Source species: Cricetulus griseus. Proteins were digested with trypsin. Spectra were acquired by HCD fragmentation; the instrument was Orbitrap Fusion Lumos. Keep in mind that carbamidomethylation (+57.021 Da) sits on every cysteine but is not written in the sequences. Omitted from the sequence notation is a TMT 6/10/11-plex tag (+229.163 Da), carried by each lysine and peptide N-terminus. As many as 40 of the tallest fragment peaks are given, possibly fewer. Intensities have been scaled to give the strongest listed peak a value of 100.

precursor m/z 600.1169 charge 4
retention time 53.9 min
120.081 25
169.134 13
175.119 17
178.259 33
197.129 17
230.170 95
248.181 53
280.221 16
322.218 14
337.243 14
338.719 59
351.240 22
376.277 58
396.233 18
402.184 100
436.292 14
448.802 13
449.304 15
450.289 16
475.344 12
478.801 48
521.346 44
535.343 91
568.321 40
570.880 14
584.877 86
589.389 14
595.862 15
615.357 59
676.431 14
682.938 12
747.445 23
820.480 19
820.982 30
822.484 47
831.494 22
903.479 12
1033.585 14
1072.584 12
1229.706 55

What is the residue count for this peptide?
Length: 16 residues.

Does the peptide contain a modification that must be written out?
The answer is no.

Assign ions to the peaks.
175.119 y1 +R | 676.431 y4 +SKG | 338.719 y4(2+) | 396.233 y5(2+) +D | 1033.585 y7 +LE | 1229.706 y9 +PV | 615.357 y9(2+) | 351.240 b2(2+) +KN | 450.289 b4(2+) +PT | 478.801 b5(2+) +G | 535.343 b6(2+) +L | 584.877 b7(2+) +V | 682.938 b9(2+) +PV | 903.479 y6-17 | 595.862 parent-17(4+) | 169.134 int VP-28 | 197.129 int VP | 230.170 whole tag

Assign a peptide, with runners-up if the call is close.
* KNPTGLVPVLEDSKGR | almost certain

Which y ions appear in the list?
y1, y4, y5, y7 and y9.

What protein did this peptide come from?
Glutathione S-transferase omega-2 (H671_3g9994, A0A061I8V1), residues 18 to 33 (shared; other genes: 3).